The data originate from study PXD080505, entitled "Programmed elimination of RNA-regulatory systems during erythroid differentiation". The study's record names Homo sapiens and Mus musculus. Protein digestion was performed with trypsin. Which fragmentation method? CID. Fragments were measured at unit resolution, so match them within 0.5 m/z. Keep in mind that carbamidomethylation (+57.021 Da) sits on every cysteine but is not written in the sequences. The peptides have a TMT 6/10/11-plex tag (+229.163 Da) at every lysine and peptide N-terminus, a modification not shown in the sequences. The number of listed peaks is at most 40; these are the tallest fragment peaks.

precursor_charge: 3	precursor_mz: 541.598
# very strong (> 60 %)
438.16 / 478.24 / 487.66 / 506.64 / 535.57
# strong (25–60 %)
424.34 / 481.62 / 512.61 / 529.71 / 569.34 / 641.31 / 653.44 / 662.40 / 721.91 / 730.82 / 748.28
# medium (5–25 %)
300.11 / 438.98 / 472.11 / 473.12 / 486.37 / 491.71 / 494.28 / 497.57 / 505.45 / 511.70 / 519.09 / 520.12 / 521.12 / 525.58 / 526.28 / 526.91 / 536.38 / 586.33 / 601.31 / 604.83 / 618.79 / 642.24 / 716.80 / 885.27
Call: TYFPHFDVSHGS
Conf.: firm, 99%
PTMs: only the fixed ones
Molecular formula: C73[13C]4H104N17[15N]O21
Calculated mass: 1621.7728 Da
Cleavages seen: 10 of 11
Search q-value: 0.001
Neutral mass: 1621.772 Da
Cleavage: one end was not made by the enzyme
Interpreted peaks: 300.11 = y(3), 438.16 = b(5)^2, 486.37 = y(5), 487.66 = b(10)^3, 491.71 = y(9)^2, 494.28 = b(2), 506.64 = b(11)^3, 511.70 = b(6)^2, 535.57 = prec-H2O^3, 569.34 = b(7)^2, 601.31 = y(6), 618.79 = b(8)^2, 641.31 = b(3), 642.24 = b(3)+i, 653.44 = b(9)-H2O^2, 662.40 = b(9)^2, 721.91 = b(10)-H2O^2, 730.82 = b(10)^2, 748.28 = y(7), 885.27 = y(8)